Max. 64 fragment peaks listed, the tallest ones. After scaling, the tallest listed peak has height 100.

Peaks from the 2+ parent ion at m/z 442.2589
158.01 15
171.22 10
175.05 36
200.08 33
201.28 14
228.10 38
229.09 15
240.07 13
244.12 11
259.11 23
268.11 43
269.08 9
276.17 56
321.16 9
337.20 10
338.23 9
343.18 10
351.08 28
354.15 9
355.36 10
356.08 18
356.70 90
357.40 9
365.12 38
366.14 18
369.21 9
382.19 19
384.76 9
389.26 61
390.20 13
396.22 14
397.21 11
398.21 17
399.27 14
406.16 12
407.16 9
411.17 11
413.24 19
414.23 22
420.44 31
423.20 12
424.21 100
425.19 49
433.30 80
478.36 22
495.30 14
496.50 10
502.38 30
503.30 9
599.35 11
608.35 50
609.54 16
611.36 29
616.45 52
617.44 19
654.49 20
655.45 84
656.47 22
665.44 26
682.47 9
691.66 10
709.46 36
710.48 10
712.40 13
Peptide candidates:
#1 [Gln->pyro-Glu]-QRNLLTR | very strong
Formula: C37H66N14O11
Calculated monoisotopic mass: 882.5035 Da
Precursor error: -0.3 ppm
Cleavages seen: 5 of 6
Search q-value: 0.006
Protein match: Tyrosine-protein kinase JAK1 (Jak1, P52332)
Position in protein: 231-237
Protein's organism: Mus musculus
Neutral mass: 882.503 Da
Stretches of unproven order: Q1-R2
Peaks accounted for:
y_1	175.05
y_2	276.17
y_3	389.26
y_4	502.38
y_5	616.45
b_2	268.11
b_3	382.19
b_4	495.30
b_5	608.35
b_6	709.46
y_2-NH3	259.11
y_5-NH3	599.35
b_3-NH3	365.12
a_2	240.07
a_3	354.15
p-H2O^2	433.30
y_3 isotope	390.20
y_4 isotope	503.30
b_5 isotope	609.54
y_5 isotope	617.44
b_6 isotope	710.48

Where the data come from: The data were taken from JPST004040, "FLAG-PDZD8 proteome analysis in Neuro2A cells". The sample was obtained from Mus musculus. The sample: strain: Neuro2A; material: cells; extract: anti-FLAG immunoprecipitate, SDS-PAGE gel. The sample was digested using trypsin. Acquired on LTQ Orbitrap. Low-resolution MS/MS; allow 0.5 m/z on fragment masses.